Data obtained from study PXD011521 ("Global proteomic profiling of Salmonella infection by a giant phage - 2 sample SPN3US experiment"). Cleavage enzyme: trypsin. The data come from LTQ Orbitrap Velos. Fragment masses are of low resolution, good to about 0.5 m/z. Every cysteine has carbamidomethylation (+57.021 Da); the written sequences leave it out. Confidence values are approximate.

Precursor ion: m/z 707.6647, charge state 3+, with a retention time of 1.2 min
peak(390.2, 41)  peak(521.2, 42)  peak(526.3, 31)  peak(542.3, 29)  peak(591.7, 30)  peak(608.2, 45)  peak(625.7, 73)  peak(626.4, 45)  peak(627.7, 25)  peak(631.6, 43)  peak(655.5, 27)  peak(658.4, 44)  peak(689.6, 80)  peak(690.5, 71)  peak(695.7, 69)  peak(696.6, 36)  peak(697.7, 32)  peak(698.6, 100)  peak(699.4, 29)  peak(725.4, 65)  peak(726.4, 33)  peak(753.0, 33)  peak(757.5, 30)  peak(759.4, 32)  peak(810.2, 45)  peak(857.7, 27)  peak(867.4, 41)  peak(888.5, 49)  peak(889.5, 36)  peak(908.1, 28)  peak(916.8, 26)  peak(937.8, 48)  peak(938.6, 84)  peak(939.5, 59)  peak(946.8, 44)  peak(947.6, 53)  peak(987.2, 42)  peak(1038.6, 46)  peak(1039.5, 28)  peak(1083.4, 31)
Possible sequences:
1) VEPWNVTLVDTGDSSMTGGR (confidence 99%)
Modifications: none
Molecular formula: C89H141N25O33S
Monoisotopic mass: 2119.9844 Da
Bonds covered: 9 of 19
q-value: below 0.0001
Observed mass: 2119.972 Da
Peak assignments: 390.2 y4, 521.2 y5, 542.3 y11++, 591.7 y12++, 608.2 y6, 626.4 b5, 627.7 b11++, 725.4 b6, 726.4 b6 isotope, 757.5 b14++, 857.7 b16-H2O++, 867.4 y9, 908.1 b17-H2O++, 916.8 b17++, 1038.6 b9, 1039.5 b9 isotope, 1083.4 y11